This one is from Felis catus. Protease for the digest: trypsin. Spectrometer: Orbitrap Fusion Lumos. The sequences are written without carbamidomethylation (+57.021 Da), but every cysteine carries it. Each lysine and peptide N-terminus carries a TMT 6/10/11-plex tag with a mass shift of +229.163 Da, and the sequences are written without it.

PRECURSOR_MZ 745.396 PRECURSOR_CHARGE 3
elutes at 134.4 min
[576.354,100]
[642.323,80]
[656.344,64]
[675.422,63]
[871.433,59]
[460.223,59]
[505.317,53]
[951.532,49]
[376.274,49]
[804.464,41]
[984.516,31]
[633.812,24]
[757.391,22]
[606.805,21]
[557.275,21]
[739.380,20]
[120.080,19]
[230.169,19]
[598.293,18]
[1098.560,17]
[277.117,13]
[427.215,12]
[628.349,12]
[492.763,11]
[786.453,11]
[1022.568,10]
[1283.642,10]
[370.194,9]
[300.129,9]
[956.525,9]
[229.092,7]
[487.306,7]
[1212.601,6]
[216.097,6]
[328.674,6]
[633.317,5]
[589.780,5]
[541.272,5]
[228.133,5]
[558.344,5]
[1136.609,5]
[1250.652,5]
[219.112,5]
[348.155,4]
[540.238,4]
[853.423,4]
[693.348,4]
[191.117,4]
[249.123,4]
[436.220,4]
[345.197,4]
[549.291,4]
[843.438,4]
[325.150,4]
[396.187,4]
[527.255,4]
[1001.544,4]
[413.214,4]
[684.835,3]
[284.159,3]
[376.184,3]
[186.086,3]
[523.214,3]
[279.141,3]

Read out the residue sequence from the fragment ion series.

A precursor at m/z 745.396 with charge 3+ means a neutral mass of 2233.166 Da.

y series, reading in from the C-terminus, initial value water plus a proton (19.018):
y1 376.274: +357.256 = K(+229.16)
y2 505.317: +129.043 = E
y3 576.354: +71.037 = A
y4 675.422: +99.068 = V
y5 804.464: +129.042 = E
y6 951.532: +147.068 = F
y7 1022.568: +71.036 = A
y8 1136.609: +114.041 = N
y9 1250.652: +114.043 = N
What is left from the last y ion to MH+: 983.52 = an unassigned stretch

Reading the b ions from the N-terminus, with a proton (1.007) as the start:
b1 345.197: +344.190 = D with the terminal +229.16
b2 460.223: +115.026 = D
b3 557.275: +97.052 = P
b4 656.344: +99.069 = V
b5 757.391: +101.047 = T
b6 871.433: +114.042 = N
b7 984.516: +113.083 = L/I
b8 1098.560: +114.044 = N
b9 1212.601: +114.041 = N
b10 1283.642: +71.041 = A

Record: peptide DDPVTNLNNAFEVAEK, matched; mass 2233.163 Da, calculated. The ladders do not distinguish L from I.

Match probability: 0.99
Fragment matches: 376.274 y1 +K; 505.317 y2 +E; 576.354 y3 +A; 675.422 y4 +V; 804.464 y5 +E; 951.532 y6 +F; 1022.568 y7 +A; 1136.609 y8 +N; 1250.652 y9 +N; 345.197 b1 +D; 460.223 b2 +D; 557.275 b3 +P; 656.344 b4 +V; 757.391 b5 +T; 871.433 b6 +N; 984.516 b7 +L; 1098.560 b8 +N; 1212.601 b9 +N; 1283.642 b10 +A; 487.306 y2-H2O; 558.344 y3-H2O; 786.453 y5-H2O; 853.423 b6-H2O; 628.349 a4; 843.438 a6; 956.525 a7; 186.086 int(NA); 191.117 int(AF-CO); 216.097 int(TN); 219.112 int(AF); 228.133 int(NL); 229.092 int(NN); 249.123 int(FE-CO); 277.117 int(FE); 300.129 int(NNA); 348.155 int(AFE); 376.184 int(FEV); 413.214 int(LNNA); 120.080 Imm-F; 230.169 tag ion